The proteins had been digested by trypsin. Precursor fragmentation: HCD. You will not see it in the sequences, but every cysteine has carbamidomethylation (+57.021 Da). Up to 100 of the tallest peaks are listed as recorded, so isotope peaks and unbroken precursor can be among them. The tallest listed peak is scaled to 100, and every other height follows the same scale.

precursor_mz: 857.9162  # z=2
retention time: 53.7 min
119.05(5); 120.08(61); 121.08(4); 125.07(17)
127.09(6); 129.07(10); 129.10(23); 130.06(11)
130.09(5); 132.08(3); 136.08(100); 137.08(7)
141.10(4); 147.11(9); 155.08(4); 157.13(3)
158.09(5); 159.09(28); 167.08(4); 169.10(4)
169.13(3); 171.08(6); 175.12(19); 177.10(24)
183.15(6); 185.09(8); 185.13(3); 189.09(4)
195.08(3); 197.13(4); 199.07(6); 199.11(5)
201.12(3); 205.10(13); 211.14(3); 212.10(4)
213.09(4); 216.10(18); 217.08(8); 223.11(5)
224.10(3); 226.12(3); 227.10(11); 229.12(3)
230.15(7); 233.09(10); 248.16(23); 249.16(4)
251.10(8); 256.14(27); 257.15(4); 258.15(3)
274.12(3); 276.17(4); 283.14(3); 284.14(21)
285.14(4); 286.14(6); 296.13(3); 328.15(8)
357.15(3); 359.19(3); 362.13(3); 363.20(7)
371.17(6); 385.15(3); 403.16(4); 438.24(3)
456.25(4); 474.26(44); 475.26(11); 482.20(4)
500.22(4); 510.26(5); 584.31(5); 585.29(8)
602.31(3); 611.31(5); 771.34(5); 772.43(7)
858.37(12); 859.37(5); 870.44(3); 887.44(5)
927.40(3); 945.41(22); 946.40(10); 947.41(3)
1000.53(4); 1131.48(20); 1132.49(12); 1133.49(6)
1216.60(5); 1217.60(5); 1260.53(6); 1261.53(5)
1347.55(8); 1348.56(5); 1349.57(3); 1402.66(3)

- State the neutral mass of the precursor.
  The m/z less the proton mass (1.00728), all multiplied by 2, is 1713.818 Da.

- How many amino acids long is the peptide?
  15 residues long.

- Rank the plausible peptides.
  TNPWSELDGLQPETK
Estimated confidence: 99%
Alternatives: none found

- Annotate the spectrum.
  147.11 y1+
248.16 y2+
474.26 y4+
602.31 y5+
772.43 y7+
887.44 y8+
1000.53 y9+
1216.60 y11+
1402.66 y12+
216.10 b2+
129.10 y1-H2O+
130.09 y1-NH3+
230.15 y2-H2O+
359.19 y3-H2O+
456.25 y4-H2O+
584.31 y5-H2O+
585.29 y5-NH3+
870.44 y8-NH3+
199.07 b2-NH3+
296.13 b3-NH3+
482.20 b4-NH3+
286.14 internal-LDG
328.15 internal-PET
371.17 internal-PWS
385.15 internal-WSE-H2O
403.16 internal-WSE
500.22 internal-PWSE
159.09 immonium W
249.16 y2+ iso1
475.26 y4+ iso1
1217.60 y11+ iso1
Probably mixed in: GFYSEWSSCTFSTR [z=2] - y1+ 175.12, b2+ 205.10, y2+ 276.17, y3+ 363.20, y4+ 510.26, y5+ 611.31, y6+ 771.34, y7+ 858.37, y8+ 945.41, y9+ 1131.48, y10+ 1260.53